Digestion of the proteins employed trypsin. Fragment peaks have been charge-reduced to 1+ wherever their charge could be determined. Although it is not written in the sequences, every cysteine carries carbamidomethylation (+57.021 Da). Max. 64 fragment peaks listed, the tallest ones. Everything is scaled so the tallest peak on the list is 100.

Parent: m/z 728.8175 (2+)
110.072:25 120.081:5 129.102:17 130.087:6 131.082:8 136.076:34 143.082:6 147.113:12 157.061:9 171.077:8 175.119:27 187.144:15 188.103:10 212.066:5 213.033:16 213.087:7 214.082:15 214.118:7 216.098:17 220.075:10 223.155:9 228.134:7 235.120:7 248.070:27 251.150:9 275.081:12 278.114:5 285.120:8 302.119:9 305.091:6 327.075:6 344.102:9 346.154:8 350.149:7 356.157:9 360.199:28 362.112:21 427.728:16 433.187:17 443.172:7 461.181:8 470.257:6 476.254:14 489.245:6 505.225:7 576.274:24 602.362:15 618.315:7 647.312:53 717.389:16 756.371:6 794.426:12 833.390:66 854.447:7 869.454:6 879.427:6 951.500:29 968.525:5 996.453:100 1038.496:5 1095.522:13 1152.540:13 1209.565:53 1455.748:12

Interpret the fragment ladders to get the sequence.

The precursor's neutral mass is 1455.620 Da, given m/z 728.8175 and charge 2+.

The y-ion series, read from the C-terminus, with a start of 19.018 (water plus a proton):
y1 175.119: +156.101 = R
y? 360.199: +185.080 = a mass that would fit A + N, or G + Q
y? 489.245: +129.046 = E
y? 576.274: +87.029 = S
y? 647.312: +71.038 = A
y? 833.390: +186.078 = W
y? 996.453: +163.063 = Y
y? 1095.522: +99.069 = V
y? 1152.540: +57.018 = G
y? 1209.565: +57.025 = G
From: last y ion; to: whole peptide (MH+); difference: 247.06 = a mass that would fit C(+57.02) + S

Reading the b ions from the N-terminus, with a proton (1.007) as the start:
b2 248.070: +247.063 = a mass that would fit C(+57.02) + S
b3 305.091: +57.021 = G
b4 362.112: +57.021 = G
b5 461.181: +99.069 = V

The steps fix <247.063>GGVYWASE<185.080>R, where a mass stands for residues that they leave open.

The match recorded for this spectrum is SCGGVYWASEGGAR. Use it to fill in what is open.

247.063 Da is SC[Carbamidomethyl], whose residues add up to 247.063.
185.080 Da is GGA, whose residues add up to 185.080.
Total: 1455.620 Da calculated, 1455.620 Da from the precursor.

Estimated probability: 99%
Peak labels:
| m/z | ion |
|---|---|
| 996.45 | y9 |
| 833.39 | y8 |
| 1209.57 | y12 |
| 647.31 | y7 |
| 136.08 | immonium Y |
| 360.20 | y4 |
| 175.12 | y1 |
| 248.07 | b2 |
| 576.27 | y6 |
| 362.11 | b4 |
| 433.19 | a5 |
| 1152.54 | y11 |
| 1095.52 | y10 |
| 275.08 | CGG internal |
| 220.08 | a2 |
| 344.10 | b4-H2O |
| 461.18 | b5 |
| 214.12 | GGV internal |
| 350.15 | YW internal |
| 443.17 | b5-H2O |
| 305.09 | b3 |
| 489.25 | y5 |